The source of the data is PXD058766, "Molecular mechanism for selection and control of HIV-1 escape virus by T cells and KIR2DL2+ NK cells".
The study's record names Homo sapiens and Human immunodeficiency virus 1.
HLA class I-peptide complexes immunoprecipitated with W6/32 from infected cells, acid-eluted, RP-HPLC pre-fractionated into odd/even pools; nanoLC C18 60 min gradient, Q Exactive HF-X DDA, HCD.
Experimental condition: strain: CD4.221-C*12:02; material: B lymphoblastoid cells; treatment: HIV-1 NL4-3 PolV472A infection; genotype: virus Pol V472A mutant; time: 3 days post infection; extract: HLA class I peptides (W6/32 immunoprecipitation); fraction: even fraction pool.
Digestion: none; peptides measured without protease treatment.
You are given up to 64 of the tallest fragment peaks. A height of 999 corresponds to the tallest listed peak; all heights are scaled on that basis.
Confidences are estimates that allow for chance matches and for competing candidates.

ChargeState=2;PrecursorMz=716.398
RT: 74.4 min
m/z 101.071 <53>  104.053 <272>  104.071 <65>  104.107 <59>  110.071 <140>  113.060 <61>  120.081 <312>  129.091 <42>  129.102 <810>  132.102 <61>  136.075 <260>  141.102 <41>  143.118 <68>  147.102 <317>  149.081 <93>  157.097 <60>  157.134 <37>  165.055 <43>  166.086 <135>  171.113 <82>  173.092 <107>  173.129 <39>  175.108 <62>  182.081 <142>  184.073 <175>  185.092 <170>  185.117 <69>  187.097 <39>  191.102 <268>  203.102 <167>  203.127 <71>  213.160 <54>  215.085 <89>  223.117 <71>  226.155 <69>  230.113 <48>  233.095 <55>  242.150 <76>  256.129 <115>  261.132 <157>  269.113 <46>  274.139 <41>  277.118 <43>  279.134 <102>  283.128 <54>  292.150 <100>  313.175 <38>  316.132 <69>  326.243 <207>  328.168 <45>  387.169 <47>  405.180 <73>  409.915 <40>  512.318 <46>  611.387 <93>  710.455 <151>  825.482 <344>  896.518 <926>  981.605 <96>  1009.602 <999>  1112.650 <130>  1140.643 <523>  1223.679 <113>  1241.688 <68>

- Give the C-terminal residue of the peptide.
  Alanine (A)

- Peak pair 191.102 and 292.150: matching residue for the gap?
  Measured gap 101.048 versus residue mass 101.048: a match to threonine (T).

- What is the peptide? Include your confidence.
  #1 RIIEVVDAIMTTA, 0.99

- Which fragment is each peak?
    191.10 y2
  292.15 y3
  512.32 b4
  611.39 b5
  710.46 b6
  825.48 b7
  896.52 b8
  1009.60 b9
  1140.64 b10
  1241.69 b11
  173.09 y2-H2O
  274.14 y3-H2O
  405.18 y4-H2O
  1223.68 b11-H2O
  981.61 a9
  1112.65 a10
  175.11 internal TT-CO
  185.09 internal TT-H2O
  203.10 internal TT
  215.09 internal MT-H2O
  233.10 internal MT
  104.05 imm. M

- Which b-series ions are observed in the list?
  b4, b5, b6, b7, b8, b9, b10 and b11.